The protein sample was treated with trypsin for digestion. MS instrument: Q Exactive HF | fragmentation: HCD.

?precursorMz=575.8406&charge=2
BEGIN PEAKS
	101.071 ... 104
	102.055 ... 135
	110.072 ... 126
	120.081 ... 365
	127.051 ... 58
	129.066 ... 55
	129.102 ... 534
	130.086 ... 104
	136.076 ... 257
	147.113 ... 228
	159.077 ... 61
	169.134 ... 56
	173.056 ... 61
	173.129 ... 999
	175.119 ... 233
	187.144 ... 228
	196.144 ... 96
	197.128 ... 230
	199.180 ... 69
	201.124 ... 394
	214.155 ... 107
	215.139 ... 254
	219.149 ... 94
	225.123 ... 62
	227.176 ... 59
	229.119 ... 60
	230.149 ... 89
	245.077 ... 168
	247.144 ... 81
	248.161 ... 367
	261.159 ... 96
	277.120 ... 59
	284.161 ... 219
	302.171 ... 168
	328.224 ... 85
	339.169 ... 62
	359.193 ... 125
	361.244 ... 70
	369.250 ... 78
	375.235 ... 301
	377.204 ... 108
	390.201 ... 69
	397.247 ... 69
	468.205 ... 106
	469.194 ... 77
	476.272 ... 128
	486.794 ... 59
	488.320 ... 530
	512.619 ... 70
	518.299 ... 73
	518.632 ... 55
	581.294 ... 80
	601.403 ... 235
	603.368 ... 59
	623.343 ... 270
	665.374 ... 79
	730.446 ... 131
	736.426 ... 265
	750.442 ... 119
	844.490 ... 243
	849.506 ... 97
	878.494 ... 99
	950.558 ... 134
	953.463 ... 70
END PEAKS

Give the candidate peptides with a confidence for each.
* SLTLIFVETK (99%)

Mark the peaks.
102.055 -> Imm-E, 120.081 -> Imm-F, 129.102 -> y_1-H2O, 130.086 -> y_1-NH3, 147.113 -> y_1, 173.129 -> a_2, 187.144 -> int. LT-CO, 197.128 -> int. LT-H2O, 199.180 -> int. LI-CO, 201.124 -> b_2, 215.139 -> int. LT, 219.149 -> int. FV-CO, 227.176 -> int. LI, 229.119 -> int. VE, 230.149 -> y_2-H2O, 247.144 -> int. FV, 248.161 -> y_2, 261.159 -> int. IF, 284.161 -> b_3-H2O, 302.171 -> b_3, 328.224 -> int. LTL, 359.193 -> y_3-H2O, 377.204 -> y_3, 397.247 -> b_4-H2O, 476.272 -> y_4, 623.343 -> y_5, 736.426 -> y_6, 849.506 -> y_7, 950.558 -> y_8

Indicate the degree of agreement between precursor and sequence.
With a calculated m/z of 575.8395, the error comes to +1.8 ppm.

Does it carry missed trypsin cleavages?
The peptide contains none.